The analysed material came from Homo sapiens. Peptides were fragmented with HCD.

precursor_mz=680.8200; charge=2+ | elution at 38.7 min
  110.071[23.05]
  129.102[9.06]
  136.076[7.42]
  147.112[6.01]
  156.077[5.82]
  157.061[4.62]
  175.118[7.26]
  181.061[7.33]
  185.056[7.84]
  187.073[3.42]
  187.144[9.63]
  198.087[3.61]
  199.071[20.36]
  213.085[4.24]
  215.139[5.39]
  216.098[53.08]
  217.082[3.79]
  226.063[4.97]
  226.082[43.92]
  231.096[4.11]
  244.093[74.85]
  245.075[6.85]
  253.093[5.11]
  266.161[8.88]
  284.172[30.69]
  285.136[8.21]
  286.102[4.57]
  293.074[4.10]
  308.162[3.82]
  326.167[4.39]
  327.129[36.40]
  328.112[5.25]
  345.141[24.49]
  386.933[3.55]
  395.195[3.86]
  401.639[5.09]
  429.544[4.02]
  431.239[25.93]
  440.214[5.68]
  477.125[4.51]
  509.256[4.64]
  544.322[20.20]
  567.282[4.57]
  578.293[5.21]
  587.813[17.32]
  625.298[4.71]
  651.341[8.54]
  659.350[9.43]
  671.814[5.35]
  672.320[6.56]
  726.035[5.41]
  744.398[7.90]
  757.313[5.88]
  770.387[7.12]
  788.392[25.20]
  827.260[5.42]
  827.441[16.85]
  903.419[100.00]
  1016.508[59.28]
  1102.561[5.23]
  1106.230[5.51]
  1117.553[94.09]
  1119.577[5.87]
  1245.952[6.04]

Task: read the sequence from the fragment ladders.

The precursor sits at m/z 680.8200 with charge 2+, so the neutral mass is 1359.625 Da.

y ions, from the C-terminus, starting at water plus a proton (19.018):
y1 147.112: +128.094 = K
y2 284.172: +137.060 = H
y3 431.239: +147.067 = F
y4 544.322: +113.083 = L/I
y5 659.350: +115.028 = D
y6 788.392: +129.042 = E
y7 903.419: +115.027 = D
y8 1016.508: +113.089 = L/I
y9 1117.553: +101.045 = T
Difference between MH+ and the last y ion: 243.08 = a gap that could be D + Q, or E + N

Reading from the N-terminal end, the b series starts at a proton (1.007):
b2 244.093: +243.086 = a gap that could be D + Q, or E + N, or G + W
b3 345.141: +101.048 = T

Putting the steps together: <gap 243.086>TLDEDLFHK. This is not a full sequence. L stands for leucine or isoleucine, which have the same mass.

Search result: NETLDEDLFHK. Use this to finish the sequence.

- NE: calculated 243.086, observed 243.086
Total: 1359.631 Da calculated, 1359.625 Da from the precursor.

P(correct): 99%
Ion assignments: 903.419 [y7]; 1117.553 [y9]; 244.093 [b2]; 1016.508 [y8]; 216.098 [a2]; 226.082 [b2-H2O]; 327.129 [b3-H2O]; 284.172 [y2]; 431.239 [y3]; 788.392 [y6]; 345.141 [b3]; 110.071 [Imm-H]; 544.322 [y4]; 187.144 [internal TL-CO]; 659.350 [y5]; 129.102 [y1-H2O]; 266.161 [y2-H2O]; 285.136 [internal FH]; 770.387 [y6-H2O]; 245.075 [internal DE]; 672.320 [precursor-H2O 2+ isotope]; 147.112 [y1]; 440.214 [b4-H2O]; 215.139 [internal TL]; 671.814 [precursor-H2O 2+]; 328.112 [b3-NH3]; 213.085 [internal ET-H2O]; 231.096 [internal ET]; 217.082 [internal DE-CO]